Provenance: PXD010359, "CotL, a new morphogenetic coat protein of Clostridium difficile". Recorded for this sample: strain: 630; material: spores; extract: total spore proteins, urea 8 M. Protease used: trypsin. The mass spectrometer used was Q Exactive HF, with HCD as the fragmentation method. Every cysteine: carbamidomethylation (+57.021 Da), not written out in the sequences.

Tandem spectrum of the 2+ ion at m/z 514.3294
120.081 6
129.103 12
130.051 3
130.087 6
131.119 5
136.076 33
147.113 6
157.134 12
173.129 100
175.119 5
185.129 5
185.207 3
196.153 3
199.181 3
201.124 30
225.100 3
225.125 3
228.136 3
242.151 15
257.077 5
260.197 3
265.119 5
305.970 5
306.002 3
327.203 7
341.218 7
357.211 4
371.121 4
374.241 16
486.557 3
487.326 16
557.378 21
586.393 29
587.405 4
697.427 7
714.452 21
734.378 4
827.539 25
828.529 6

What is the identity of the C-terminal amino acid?
That is lysine (K).

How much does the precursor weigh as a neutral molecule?
1026.644 Da, calculated as (m/z − 1.00728) × 2.

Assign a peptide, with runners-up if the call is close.
1. SILQVINLK: 99%

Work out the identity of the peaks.
173.129: a2; 201.124: b2; 586.393: y5; 827.539: y7; 714.452: y6; 487.326: y4; 374.241: y3; 242.151: LQ internal; 129.103: y1-18; 697.427: y6-17; 341.218: LQV internal; 327.203: VIN internal; 147.113: y1; 130.087: y1-17; 357.211: y3-17; 228.136: QV internal; 260.197: y2

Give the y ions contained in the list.
y1, y2, y3, y4, y5, y6 and y7.

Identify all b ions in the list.
b2.

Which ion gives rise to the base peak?
m/z 173.129 corresponds to a2, i.e. the first 2 residues (SI), charge 1+, minus CO.